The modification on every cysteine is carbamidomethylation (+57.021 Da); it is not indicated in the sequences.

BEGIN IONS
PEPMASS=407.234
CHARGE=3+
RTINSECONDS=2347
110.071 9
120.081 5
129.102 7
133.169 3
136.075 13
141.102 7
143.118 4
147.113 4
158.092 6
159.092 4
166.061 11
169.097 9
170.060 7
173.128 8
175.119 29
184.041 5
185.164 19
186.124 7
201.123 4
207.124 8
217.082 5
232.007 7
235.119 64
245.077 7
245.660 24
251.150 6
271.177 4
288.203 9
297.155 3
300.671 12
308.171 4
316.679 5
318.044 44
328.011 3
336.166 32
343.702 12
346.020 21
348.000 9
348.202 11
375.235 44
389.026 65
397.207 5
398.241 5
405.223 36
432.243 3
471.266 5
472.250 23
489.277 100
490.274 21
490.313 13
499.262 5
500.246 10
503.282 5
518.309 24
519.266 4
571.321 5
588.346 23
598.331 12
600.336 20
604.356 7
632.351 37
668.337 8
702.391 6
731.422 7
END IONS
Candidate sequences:
1. PHIGINVNSIR | 99%
PTMs: none | Chemical formula: C53H90N18O15 | Monoisotopic mass: 1218.6833 Da | Intensity explained: 53% | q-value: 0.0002 | Source protein: Lectin (LE1, P05046) | Precursor neutral mass: 1218.680 Da
Fragment assignments: 110.07 -> imm H | 158.09 -> y_1-NH3 | 173.13 -> int. SI-CO | 175.12 -> y_1 | 201.12 -> int. SI | 207.12 -> a_2 | 235.12 -> b_2 | 251.15 -> int. HI | 271.18 -> y_2-NH3 | 288.20 -> y_2 | 308.17 -> int. HIG | 316.68 -> b_6++ | 348.20 -> b_3 | 375.24 -> y_3 | 398.24 -> int. IGIN | 405.22 -> b_4 | 471.27 -> y_4-H2O | 472.25 -> y_4-NH3 | 489.28 -> y_4 | 490.31 -> a_5 | 518.31 -> b_5 | 571.32 -> y_5-NH3 | 588.35 -> y_5 | 604.36 -> a_6 | 632.35 -> b_6 | 702.39 -> y_6 | 731.42 -> b_7

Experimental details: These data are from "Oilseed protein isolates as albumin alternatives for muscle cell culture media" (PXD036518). Sample conditions: organism: Glycine max; material: soybean protein isolate; extract: alkaline extraction, acid precipitation, soluble at pH 7.2, ultrafiltration 3 kDa. Enzyme used for proteolysis: trypsin. Data were collected with HCD fragmentation on Orbitrap Exploris 480.